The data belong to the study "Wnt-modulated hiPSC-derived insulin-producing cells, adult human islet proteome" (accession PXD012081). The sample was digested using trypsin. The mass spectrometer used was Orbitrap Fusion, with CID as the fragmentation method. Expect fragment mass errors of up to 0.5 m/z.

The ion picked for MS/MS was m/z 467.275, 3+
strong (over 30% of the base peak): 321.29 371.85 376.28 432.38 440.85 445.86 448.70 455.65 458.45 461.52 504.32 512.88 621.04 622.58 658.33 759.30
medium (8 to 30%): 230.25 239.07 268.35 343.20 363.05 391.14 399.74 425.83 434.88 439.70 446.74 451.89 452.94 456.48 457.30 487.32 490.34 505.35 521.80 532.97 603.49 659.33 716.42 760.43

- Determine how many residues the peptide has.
  The peptide is 7 residues long.

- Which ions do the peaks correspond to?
  376.28 is y1 +K[+229.1629], 504.32 is y2 +Q, 321.29 is y3++ +H, 371.85 is y4++ +T, 658.33 is b3 +[+229.1629]-WLE, 759.30 is b4 +T, 448.70 is b5++ +H, 512.88 is b6++ +Q, 487.32 is y2-NH3, 439.70 is b5-H2O++, 461.52 is prec-H2O+++, 505.35 is y2 isotope, 659.33 is b3 isotope, 760.43 is b4 isotope

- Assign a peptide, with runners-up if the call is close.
  [+229.1629]-WLETHQK[+229.1629]
Assignment confidence: highly likely, 95%
Alternatives: none close

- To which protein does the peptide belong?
  WD repeat, SAM and U-box domain-containing protein 1 (WDSUB1, Q8N9V3), residues 470 to 476.

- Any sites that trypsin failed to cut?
  No site was missed.